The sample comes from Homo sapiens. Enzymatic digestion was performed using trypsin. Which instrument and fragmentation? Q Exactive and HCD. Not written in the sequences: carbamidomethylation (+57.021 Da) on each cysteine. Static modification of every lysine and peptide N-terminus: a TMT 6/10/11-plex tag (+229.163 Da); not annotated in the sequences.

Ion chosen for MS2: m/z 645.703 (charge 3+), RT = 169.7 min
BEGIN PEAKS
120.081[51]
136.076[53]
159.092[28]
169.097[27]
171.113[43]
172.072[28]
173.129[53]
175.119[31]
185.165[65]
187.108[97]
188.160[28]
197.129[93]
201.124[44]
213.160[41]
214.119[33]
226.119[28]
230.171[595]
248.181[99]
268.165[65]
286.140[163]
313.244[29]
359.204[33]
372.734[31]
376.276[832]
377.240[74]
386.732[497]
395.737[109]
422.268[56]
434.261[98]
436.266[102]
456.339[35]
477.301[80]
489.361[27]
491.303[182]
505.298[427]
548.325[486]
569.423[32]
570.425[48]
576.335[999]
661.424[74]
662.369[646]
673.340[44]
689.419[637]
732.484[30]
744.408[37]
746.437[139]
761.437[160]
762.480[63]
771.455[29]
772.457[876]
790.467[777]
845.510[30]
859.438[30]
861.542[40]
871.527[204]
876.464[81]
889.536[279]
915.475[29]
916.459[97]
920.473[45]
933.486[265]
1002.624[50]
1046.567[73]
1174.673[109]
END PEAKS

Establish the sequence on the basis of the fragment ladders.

The 3+ precursor at m/z 645.703 corresponds to a neutral mass of 1934.087 Da.

Stepping through the y ions from the C-terminus, beginning from water plus a proton (19.018):
y1 376.276: +357.258 = K(+229.16)
y2 491.303: +115.027 = D
y3 548.325: +57.022 = G
y4 662.369: +114.044 = N
y5 761.437: +99.068 = V
y6 876.464: +115.027 = D
y7 933.486: +57.022 = G
y8 1046.567: +113.081 = L/I
Whole peptide (MH+) minus the last y ion: 888.53 = a gap, left open

b series, reading in from the N-terminus, initial value a proton (1.007):
b1 377.240: +376.233 = F with the terminal +229.16
b2 434.261: +57.021 = G
b3 505.298: +71.037 = A
b4 576.335: +71.037 = A
b5 689.419: +113.084 = L/I
b6 790.467: +101.048 = T
b7 889.536: +99.069 = V
b8 1002.624: +113.088 = L/I
b10 1174.673: +172.049 = a gap that may be D + G (this step gives no order)

The matched peptide is FGAALTVLGDVNGDK, calculated mass 1934.088 Da. Telling L from I takes more than these masses.

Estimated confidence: confident
What each peak is: {"imm. F": 120.081, "internal LG": 171.113, "internal NG": 172.072, "internal TV-CO": 173.129, "internal VL-CO": 185.165, "internal TV": 201.124, "internal VL": 213.160, "internal VN": 214.119, "cleaved tag": 230.171, "internal LGD": 286.140, "y1+": 376.276, "b1+": 377.240, "b2+": 434.261, "a3+": 477.301, "y2+": 491.303, "b3+": 505.298, "y3+": 548.325, "b4+": 576.335, "a5+": 661.424, "y4+": 662.369, "b5+": 689.419, "y5-NH3+": 744.408, "y5+": 761.437, "b6-H2O+": 772.457, "b6+": 790.467, "y6-NH3+": 859.438, "a7+": 861.542, "b7-H2O+": 871.527, "y6+": 876.464, "b7+": 889.536, "y7-H2O+": 915.475, "y7-NH3+": 916.459, "y7+": 933.486, "b8+": 1002.624, "y8+": 1046.567, "b10+": 1174.673}